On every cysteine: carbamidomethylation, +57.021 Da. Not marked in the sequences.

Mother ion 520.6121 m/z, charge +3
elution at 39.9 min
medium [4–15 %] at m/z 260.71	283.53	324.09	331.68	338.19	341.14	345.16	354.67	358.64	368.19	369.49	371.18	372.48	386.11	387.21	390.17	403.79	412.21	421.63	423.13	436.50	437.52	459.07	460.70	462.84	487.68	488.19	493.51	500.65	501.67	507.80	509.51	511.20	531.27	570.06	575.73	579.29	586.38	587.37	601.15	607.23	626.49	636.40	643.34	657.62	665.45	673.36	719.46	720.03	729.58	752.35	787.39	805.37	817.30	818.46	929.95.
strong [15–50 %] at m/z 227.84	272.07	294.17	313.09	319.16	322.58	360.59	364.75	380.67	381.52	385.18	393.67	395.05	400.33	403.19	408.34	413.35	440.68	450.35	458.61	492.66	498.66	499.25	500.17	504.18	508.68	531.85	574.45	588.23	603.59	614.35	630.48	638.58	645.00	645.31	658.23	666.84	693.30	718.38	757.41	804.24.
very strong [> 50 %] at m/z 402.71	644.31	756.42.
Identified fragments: 272.07: y2 | 385.18: y3 | 500.17: y4 | 644.31: y6 | 804.24: y7 | 402.71: y7^2 | 666.84: y13^2 | 341.14: b3 | 412.21: b4 | 499.25: b5 | 586.38: b6 | 643.34: b7 | 756.42: b8 | 588.23: b12^2 | 645.00: b13^2 | 693.30: b14^2 | 368.19: y3-17 | 531.27: y10^2 or b11^2 | 386.11: y3 M+1 | 757.41: b8 M+1 | 805.37: y7 M+1
First choice: VKIASSGLCGSDLPR (confidence 0.99)
Chemical formula: C65H114N20O22S | Precursor mass error: +0.5 ppm | Share of listed intensity explained: 31% | Backbone bonds with an ion: 12 of 14 | Species: Escherichia coli | Measured neutral mass: 1558.814 Da

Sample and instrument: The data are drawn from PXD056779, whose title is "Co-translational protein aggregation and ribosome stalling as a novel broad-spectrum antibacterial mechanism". The analysed material came from Escherichia coli. Conditions of this sample: material: cells. Digestion: trypsin. Acquisition instrument: LTQ Orbitrap Elite. Fragment tolerance: 0.5 m/z.